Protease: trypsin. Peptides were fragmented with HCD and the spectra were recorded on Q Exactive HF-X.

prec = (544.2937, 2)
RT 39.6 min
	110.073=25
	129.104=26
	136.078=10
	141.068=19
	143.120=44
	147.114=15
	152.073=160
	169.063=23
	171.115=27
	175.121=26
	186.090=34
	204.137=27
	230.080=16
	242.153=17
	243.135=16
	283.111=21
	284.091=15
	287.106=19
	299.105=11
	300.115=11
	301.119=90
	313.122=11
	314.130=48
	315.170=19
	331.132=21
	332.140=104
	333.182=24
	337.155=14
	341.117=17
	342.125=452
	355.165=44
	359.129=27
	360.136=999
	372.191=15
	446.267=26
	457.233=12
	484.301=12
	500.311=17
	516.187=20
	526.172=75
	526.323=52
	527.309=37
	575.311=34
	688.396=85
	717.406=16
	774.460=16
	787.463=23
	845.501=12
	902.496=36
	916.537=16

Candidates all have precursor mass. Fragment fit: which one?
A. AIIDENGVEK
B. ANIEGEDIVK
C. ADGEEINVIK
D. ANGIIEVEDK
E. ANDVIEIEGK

E
Looking at matched b and y ions, we get 1 for A, 3 for B, 1 for C, 3 for D and 10 for E.

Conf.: 0.99
Matched peaks: 129.104 is y1-H2O | 147.114 is y1 | 169.063 is b2-NH3 | 186.090 is b2 | 204.137 is y2 | 283.111 is b3-H2O | 284.091 is b3-NH3 | 301.119 is b3 | 315.170 is y3-H2O | 333.182 is y3 | 446.267 is y4 | 575.311 is y5 | 688.396 is y6 | 787.463 is y7 | 902.496 is y8